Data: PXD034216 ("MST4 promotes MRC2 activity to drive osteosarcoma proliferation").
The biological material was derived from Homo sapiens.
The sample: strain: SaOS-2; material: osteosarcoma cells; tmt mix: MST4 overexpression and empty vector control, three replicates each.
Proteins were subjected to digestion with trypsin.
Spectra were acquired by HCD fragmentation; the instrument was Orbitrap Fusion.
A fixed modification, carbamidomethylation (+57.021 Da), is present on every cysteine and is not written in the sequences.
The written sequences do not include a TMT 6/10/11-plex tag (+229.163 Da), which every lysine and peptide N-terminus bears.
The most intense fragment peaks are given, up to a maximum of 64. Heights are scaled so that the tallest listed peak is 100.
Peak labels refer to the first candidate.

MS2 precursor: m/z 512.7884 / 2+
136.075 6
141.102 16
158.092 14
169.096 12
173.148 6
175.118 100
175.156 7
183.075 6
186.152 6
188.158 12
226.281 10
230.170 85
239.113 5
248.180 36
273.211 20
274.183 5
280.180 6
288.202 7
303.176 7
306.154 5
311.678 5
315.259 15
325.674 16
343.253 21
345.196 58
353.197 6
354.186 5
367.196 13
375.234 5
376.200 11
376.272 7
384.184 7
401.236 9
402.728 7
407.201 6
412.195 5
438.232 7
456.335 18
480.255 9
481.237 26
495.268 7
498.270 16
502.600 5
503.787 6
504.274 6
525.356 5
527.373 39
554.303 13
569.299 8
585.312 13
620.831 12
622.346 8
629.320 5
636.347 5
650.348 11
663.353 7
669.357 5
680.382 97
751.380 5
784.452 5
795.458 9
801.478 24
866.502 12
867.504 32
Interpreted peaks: 175.118 = y1+ +R | 274.183 = y2+ +V | 375.234 = y3+ +T | 680.382 = y6+ +PAH | 345.196 = b1+ +D | 650.348 = b4+ +PAH | 325.674 = b4++ | 751.380 = b5+ +T | 376.200 = b5++ | 158.092 = y1-NH3+ | 663.353 = y6-NH3+ | 495.268 = b3-H2O+ | 367.196 = b5-H2O++ | 622.346 = a4+ | 503.787 = p-H2O++ | 504.274 = p-NH3++ | 306.154 = internal-PAH | 407.201 = internal-PAHT | 230.170 = cleaved tag
Leading candidate: DPAHTVR 80%